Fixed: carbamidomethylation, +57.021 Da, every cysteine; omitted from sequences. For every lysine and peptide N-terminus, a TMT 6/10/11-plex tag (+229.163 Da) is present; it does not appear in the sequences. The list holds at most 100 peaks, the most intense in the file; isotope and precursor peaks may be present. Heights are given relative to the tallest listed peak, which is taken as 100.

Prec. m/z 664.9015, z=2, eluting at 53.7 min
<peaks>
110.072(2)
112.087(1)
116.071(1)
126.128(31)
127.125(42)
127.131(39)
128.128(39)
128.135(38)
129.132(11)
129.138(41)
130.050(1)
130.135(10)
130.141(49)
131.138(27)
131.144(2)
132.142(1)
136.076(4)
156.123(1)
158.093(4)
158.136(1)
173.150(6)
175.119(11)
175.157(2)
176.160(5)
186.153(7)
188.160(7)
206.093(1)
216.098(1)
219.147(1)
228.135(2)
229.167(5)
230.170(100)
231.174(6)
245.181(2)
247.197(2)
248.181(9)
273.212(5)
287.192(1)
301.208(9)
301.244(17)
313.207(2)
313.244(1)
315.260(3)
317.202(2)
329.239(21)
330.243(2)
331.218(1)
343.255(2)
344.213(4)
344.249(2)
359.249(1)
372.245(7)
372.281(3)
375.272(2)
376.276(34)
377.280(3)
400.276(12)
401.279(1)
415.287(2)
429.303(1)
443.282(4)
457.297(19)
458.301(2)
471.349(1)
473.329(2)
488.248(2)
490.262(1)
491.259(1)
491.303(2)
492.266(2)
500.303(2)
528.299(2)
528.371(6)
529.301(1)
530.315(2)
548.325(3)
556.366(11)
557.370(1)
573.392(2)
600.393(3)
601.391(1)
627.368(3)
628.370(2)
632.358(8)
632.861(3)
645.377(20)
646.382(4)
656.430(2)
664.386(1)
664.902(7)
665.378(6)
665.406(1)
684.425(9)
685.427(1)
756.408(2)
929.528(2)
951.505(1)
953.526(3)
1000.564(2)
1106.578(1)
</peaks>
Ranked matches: {"VAGVQPGDK": "confident, 99%"}
Mods: only the fixed ones | Calculated mass: 1327.7865 Da | Precursor error: +1.4 ppm | Cleavages seen: 8 of 8 | Protein's organism: Emiliania huxleyi | Observed mass: 1327.788 Da
Fragment assignments: 230.17 cleaved tag | 130.14 reporter | 127.13 reporter | 129.14 reporter | 128.13 reporter | 127.13 reporter | 128.14 reporter | 376.28 y1 | 126.13 reporter | 131.14 reporter | 329.24 b1 | 645.38 y4 | 457.30 b3 | 301.24 a1 | 400.28 b2 | 129.13 reporter | 556.37 b4 | 130.14 reporter | 684.43 b5 | 664.90 precursor++ | 231.17 cleaved tag isotope | 528.37 a4 | 646.38 y4 isotope | 377.28 y1 isotope | 953.53 b8 | 627.37 y4-H2O | 548.33 y3 | 372.28 a2 | 756.41 y5-NH3 | 656.43 a5 | 1000.56 y8 | 458.30 b3 isotope | 491.30 y2 | 628.37 y4-H2O isotope | 228.14 internal AGV | 929.53 y7 | 530.32 y3-H2O | 330.24 b1 isotope | 131.14 reporter | 359.25 y1-NH3 | 557.37 b4 isotope | 685.43 b5 isotope | 401.28 b2 isotope | 132.14 reporter isotope | 665.41 precursor++ isotope | 429.30 a3

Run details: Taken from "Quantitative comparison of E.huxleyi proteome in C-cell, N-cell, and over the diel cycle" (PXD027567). Origin (species): Emiliania huxleyi. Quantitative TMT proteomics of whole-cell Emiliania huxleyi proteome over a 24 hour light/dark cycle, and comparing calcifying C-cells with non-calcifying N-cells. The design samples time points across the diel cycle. Enzymatic digestion was performed using trypsin. Fragmentation by HCD; spectra measured on Q Exactive HF.